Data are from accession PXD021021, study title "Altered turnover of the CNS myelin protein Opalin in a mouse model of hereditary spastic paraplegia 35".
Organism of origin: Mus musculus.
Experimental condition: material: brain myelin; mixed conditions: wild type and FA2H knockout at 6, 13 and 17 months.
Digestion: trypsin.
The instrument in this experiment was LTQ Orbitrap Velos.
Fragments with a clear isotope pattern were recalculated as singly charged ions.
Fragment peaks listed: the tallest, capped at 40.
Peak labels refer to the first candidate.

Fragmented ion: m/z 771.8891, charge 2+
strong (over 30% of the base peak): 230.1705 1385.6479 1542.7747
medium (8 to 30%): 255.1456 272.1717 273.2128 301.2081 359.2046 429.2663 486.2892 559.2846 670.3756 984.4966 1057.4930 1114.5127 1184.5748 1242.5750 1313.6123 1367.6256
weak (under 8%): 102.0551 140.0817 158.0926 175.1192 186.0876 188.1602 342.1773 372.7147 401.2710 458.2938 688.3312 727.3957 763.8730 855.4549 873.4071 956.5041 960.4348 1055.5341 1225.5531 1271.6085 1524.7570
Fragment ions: 175.1192 = y1 | 272.1717 = y2 | 359.2046 = y3 | 559.2846 = y5 | 688.3312 = y6 | 873.4071 = y8 | 960.4348 = y9 | 1057.4930 = y10 | 1114.5127 = y11 | 1242.5750 = y12 | 301.2081 = b1 | 429.2663 = b2 | 486.2892 = b3 | 670.3756 = b5 | 727.3957 = b6 | 855.4549 = b7 | 984.4966 = b8 | 1055.5341 = b9 | 1184.5748 = b10 | 1271.6085 = b11 | 158.0926 = y1-NH3 | 255.1456 = y2-NH3 | 342.1773 = y3-NH3 | 1225.5531 = y12-NH3 | 273.2128 = a1 | 401.2710 = a2 | 458.2938 = a3 | 956.5041 = a8 | 1542.7747 = prec | 186.0876 = internal QG | 102.0551 = immonium E | 230.1705 = intact tag
Plausible peptides:
- [+229.1629]-AQGPSGQEAESPR (confidence 99%)
PTMs: a TMT 6/10/11-plex tag on the N-terminus | Monoisotopic mass: 1541.7637 Da | Mass error: -0.0 ppm | Bond coverage: 12 of 12 | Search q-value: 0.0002 | Protein match: Protein bassoon (Bsn, O88737) | Order taken from the database: none